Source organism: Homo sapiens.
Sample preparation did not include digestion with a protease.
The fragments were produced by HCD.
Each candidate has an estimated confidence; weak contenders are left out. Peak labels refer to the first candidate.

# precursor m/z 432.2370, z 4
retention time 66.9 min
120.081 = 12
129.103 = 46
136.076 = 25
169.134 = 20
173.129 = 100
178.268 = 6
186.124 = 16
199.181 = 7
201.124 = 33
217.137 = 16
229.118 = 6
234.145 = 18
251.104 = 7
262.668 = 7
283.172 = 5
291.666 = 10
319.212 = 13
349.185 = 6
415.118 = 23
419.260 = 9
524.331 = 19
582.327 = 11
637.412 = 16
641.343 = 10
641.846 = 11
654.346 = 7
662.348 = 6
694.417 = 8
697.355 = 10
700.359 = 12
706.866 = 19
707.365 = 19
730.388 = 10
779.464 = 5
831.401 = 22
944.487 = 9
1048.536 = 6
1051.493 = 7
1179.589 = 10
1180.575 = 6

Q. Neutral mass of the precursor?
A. 1724.919 Da = 4 × (m/z − 1.00728).

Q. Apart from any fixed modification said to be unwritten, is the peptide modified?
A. Modifications to report: none.

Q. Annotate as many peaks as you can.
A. y2 +KS = 234.15, y4 +GK = 419.26, y5 +Y = 582.33, y5^2+ = 291.67, y6 +D = 697.36, y6^2+ = 349.19, y11^2+ = 641.34, y12^2+ +M = 706.87, b2 +SL = 201.12, b6 = 730.39, b11^2+ = 654.35, a2 = 173.13, int. GK = 186.12, immonium Y = 136.08, y11^2+ iso1 = 641.85, y12^2+ iso1 = 707.37

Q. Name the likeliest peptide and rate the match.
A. SLLMERLSVDYGKKS - very high, 99%